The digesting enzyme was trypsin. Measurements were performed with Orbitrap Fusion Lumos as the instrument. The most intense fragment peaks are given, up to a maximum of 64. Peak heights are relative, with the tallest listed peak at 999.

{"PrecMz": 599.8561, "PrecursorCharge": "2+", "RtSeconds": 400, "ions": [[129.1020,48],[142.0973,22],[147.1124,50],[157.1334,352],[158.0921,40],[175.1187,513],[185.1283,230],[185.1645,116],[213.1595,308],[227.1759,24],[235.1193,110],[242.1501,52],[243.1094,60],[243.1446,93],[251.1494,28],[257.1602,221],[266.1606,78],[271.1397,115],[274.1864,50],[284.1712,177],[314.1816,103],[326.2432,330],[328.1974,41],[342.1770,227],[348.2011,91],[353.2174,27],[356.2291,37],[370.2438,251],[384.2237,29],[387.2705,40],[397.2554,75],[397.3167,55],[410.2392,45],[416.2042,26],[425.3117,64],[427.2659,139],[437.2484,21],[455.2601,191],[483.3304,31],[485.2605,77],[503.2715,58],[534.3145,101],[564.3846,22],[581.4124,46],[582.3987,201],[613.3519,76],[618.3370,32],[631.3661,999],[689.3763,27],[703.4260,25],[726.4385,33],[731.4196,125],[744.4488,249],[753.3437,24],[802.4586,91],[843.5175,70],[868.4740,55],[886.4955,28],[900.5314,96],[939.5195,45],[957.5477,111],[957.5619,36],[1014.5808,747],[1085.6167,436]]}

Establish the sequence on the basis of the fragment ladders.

For precursor m/z 599.8561 and charge 2+: neutral mass 1197.698 Da.

Stepping through the y ions from the C-terminus, beginning from water plus a proton (19.018):
y1 147.1124: +128.0946 = K
y2 284.1712: +137.0588 = H
y 957.5619: +673.3907 = an unassigned stretch
y 1014.5808: +57.0189 = G
y 1085.6167: +71.0359 = A
Step from the final y ion to the whole peptide (MH+): 113.09 = L/I

Take a proton (1.007) as the start and read the b series from the N-terminus:
b2 185.1283: +184.1210 = a gap that fits A + L/I (order open)
b3 242.1501: +57.0218 = G
b4 370.2438: +128.0937 = K

The complement of y 284.1712 lies 545.30 from b 370.2438: an unassigned stretch

Putting the steps together: LAGK[545.30 Da]HK. This is not a full sequence. Leu and Ile weigh the same, so both are written L.

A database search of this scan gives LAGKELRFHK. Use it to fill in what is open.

ELRF accounts for the 545.30 gap (calc. 545.296).
The peptide's calculated mass is 1197.698 Da.

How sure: almost certain, 98%
Identified fragments: 1014.5808 [y(8)]; 1085.6167 [y(9)]; 157.1334 [a(2)]; 370.2438 [b(4)]; 185.1283 [b(2)]; 257.1602 [internal-AGK]; 284.1712 [y(2)]; 266.1606 [y(2)-H2O]; 242.1501 [b(3)]; 147.1124 [y(1)]; 129.1020 [y(1)-H2O]; 957.5619 [y(7)]; 353.2174 [b(4)-NH3]